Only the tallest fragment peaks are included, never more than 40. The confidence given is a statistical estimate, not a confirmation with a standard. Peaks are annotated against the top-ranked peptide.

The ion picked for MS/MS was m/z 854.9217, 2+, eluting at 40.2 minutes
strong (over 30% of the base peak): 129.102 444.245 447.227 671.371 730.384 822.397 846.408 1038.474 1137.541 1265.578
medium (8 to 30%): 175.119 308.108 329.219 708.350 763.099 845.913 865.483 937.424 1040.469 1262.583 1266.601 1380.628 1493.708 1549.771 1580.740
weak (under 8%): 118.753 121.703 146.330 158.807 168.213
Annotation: 175.119 [y_1] | 329.219 [b_3] | 444.245 [b_4] | 447.227 [y_4] | 671.371 [b_6] | 822.397 [y_7] | 845.913 [precursor-H2O 2+] | 846.408 [precursor-NH3 2+] | 937.424 [y_8] | 1038.474 [y_9] | 1137.541 [y_10] | 1380.628 [y_12] | 1493.708 [y_13] | 1580.740 [y_14]
Assignment: KSLDQVTDMMIANSR
Conf.: 0.99
PTMs: none | Precursor error: +0.3 ppm | Backbone bonds with an ion: 10 of 14 | From protein: Partitioning defective 6 homolog beta (PARD6B, Q9BYG5) | Species: Homo sapiens | Precursor neutral mass: 1707.829 Da | Order taken from the database: M9-I11, A12-S14

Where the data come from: The sample material stems from Homo sapiens. Fragmentation type: HCD.